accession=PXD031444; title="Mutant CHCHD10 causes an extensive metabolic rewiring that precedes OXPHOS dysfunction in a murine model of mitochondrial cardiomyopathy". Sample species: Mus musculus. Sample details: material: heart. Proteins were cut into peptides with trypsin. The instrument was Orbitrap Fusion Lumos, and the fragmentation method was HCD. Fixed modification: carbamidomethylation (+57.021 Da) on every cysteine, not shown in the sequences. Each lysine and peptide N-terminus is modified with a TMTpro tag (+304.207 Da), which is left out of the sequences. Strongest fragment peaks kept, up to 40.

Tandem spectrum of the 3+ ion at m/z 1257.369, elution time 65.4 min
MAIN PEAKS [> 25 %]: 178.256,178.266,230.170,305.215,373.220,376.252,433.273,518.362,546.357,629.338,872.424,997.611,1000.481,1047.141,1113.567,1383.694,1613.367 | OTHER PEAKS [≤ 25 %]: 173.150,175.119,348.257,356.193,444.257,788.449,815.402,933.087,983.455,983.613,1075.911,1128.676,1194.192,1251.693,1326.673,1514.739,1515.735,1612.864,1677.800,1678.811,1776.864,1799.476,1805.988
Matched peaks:
175.12 y1
305.22 cleaved tag
348.26 a1
356.19 y3-NH3
373.22 y3
376.25 b1
433.27 b2
444.26 y4
518.36 a3
546.36 b3
629.34 y6
788.45 internal PKEE
815.40 y8
872.42 y9
933.09 b9++
983.46 y10-NH3
997.61 b10++
1000.48 y10
1047.14 b11++
1113.57 y11
1128.68 b12++
1194.19 b13++
1251.69 parent-NH3+++
1326.67 y13
1383.69 y14
1514.74 y15
1515.74 y15 M+1
1612.86 y24++
1613.37 y24++ M+1
1677.80 y16
1678.81 y16 M+1
1776.86 y17
Proposed peptide: AGIPKEEVKEVYMGNVIQGGEGQAPTR
ID confidence: secure
Modified residues: only the fixed ones; Elemental formula: C147[13C]21H276N38[15N]6O50S; Matched intensity: 84%; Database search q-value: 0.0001; Species: Mus musculus; Measured neutral mass: 3769.085 Da; Order not shown by the fragments: P4-K9, N15-V16, G20-E21, G22-Q23, P25-T26